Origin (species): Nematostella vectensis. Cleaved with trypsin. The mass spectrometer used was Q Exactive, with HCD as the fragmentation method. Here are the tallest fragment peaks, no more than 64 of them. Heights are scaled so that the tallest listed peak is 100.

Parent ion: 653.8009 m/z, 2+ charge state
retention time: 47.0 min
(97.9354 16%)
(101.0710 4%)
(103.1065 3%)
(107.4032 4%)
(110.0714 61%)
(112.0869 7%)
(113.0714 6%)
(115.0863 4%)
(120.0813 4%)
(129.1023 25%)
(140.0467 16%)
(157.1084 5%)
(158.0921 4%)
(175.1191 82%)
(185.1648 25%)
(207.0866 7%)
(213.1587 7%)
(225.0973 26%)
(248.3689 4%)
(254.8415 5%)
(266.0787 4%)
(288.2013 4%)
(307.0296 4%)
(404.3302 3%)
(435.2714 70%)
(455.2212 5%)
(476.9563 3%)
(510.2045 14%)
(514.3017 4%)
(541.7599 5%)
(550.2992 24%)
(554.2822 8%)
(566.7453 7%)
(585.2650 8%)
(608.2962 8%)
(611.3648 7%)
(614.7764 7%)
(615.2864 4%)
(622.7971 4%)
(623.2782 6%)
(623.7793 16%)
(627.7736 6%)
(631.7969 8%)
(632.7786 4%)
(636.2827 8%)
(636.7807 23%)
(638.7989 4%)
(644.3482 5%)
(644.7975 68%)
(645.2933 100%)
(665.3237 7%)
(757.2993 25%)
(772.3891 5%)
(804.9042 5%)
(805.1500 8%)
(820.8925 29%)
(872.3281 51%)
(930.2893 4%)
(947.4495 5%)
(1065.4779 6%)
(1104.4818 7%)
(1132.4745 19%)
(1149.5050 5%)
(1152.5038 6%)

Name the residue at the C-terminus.
The residue is arginine (R).

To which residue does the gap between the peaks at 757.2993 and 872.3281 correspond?
Difference 115.0288, in line with aspartate (D) (residue mass 115.0269).

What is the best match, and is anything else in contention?
HSTC(cam)RDDFLR (prob. 0.99)

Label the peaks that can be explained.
{"y1": 175.1191, "y2": 288.2013, "y3": 435.2714, "y4": 550.2992, "y5": 665.3237, "y8++": 541.7599, "y9++": 585.2650, "b2": 225.0973, "b6": 757.2993, "b7": 872.3281, "b8++": 510.2045, "b9": 1132.4745, "b9++": 566.7453, "y1-H2O": 157.1084, "y1-NH3": 158.0921, "y8-NH3": 1065.4779, "y9-NH3": 1152.5038, "b2-H2O": 207.0866, "a9": 1104.4818, "parent-H2O++": 644.7975, "parent-NH3++": 645.2933, "imm. H": 110.0714, "imm. R-NH3": 112.0869, "imm. F": 120.0813}

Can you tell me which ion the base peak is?
Ion: parent-NH3++. m/z: 645.2933. Corresponds to the whole peptide after loss of ammonia.

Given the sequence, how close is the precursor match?
Compared with the calculated m/z (653.8015), the error amounts to -0.9 ppm.

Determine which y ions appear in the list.
y1, y2, y3, y4, y5, y8 and y9.

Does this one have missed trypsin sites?
The chain stayed uncut after R5, which makes 1.